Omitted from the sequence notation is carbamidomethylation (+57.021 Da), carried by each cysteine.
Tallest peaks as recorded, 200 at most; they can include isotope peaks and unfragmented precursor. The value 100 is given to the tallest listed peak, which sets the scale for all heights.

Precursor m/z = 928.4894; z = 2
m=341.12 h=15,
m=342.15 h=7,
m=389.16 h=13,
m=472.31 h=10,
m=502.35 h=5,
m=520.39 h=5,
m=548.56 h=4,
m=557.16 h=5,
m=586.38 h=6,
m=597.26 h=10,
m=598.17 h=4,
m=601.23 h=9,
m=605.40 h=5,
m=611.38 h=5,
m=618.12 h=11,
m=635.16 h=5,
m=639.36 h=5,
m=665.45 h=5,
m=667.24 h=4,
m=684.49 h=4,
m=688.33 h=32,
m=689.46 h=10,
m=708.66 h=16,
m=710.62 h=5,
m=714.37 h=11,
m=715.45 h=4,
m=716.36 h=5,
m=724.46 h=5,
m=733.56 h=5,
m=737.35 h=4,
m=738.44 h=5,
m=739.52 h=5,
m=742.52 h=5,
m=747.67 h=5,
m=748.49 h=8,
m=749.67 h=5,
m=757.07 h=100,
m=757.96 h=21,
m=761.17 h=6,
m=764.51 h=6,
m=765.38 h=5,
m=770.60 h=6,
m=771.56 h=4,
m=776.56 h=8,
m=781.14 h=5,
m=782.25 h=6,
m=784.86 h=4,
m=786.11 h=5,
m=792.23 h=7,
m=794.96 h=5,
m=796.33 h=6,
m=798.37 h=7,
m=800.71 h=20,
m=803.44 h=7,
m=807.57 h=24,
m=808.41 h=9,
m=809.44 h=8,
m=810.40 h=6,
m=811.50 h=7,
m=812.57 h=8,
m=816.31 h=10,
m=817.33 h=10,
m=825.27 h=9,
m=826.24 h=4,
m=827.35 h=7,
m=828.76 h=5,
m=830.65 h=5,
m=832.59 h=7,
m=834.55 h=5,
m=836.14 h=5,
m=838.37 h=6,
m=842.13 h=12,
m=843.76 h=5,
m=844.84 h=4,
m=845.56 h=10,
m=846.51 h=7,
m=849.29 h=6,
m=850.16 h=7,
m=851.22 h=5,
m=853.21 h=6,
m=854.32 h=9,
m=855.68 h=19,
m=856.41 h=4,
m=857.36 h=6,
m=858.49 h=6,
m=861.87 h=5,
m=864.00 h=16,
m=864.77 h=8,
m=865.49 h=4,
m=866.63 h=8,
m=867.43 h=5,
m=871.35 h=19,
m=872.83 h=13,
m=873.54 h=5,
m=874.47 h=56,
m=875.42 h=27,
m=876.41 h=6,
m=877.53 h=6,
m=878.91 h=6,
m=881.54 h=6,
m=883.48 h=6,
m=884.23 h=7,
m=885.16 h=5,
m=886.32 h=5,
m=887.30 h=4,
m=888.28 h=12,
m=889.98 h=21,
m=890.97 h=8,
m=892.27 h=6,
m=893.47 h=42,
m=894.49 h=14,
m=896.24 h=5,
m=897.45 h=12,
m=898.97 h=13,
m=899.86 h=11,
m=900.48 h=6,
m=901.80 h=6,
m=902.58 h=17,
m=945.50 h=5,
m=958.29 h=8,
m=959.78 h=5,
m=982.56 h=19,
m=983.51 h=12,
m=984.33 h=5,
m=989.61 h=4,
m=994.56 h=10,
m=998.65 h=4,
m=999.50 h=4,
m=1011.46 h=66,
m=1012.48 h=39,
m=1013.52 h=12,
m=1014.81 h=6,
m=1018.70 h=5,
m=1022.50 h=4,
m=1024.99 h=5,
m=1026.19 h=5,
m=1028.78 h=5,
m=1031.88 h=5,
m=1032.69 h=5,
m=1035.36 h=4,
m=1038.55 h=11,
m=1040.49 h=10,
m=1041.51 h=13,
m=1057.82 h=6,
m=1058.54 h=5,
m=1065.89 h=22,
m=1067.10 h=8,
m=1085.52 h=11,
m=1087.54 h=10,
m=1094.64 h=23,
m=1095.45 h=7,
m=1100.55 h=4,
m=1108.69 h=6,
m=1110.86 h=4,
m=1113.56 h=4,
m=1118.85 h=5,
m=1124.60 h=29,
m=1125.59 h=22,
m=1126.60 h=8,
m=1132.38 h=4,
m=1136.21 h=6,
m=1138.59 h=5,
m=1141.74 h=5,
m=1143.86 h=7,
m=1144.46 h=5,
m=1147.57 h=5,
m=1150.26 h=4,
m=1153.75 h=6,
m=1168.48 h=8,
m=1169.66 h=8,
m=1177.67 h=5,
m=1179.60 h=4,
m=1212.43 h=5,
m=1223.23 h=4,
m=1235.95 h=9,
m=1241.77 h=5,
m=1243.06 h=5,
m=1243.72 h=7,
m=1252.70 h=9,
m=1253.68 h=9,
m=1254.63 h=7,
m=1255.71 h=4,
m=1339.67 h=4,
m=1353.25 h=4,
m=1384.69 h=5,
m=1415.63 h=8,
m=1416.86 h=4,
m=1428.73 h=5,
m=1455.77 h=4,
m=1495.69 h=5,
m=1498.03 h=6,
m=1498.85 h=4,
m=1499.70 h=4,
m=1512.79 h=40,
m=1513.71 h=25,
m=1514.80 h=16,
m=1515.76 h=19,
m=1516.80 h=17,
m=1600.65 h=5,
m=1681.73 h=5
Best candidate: [Acetyl]-SLTPYQLHWSEALIR (high)
Formula: C86H130N22O24 | Calculated mass: 1854.9628 Da | Intensity explained: 32% | Organism: Trypanosoma cruzi | Order not shown by the fragments: L13-R15
Assignments: 472.31 y4, 601.23 y5, 688.33 y6, 689.46 y6 M+1, 708.66 y11(2+), 714.37 b6-H2O, 757.07 y12(2+), 807.57 y13(2+), 845.56 b7, 856.41 y7-H2O, 864.00 y14(2+), 874.47 y7, 875.42 y7 M+1, 982.56 b8, 983.51 b8 M+1, 1011.46 y8, 1012.48 y8 M+1, 1124.60 y9, 1125.59 y9 M+1, 1168.48 b9, 1252.70 y10, 1253.68 y10 M+1, 1384.69 b11, 1455.77 b12, 1512.79 y12, 1513.71 y12 M+1

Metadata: The biological material was derived from Trypanosoma cruzi Dm28c. Sample conditions: strain: Dm28c; genotype: wild type. Enzyme: trypsin. Analysis was carried out on LTQ Orbitrap XL ETD. Expect fragment mass errors of up to 0.5 m/z.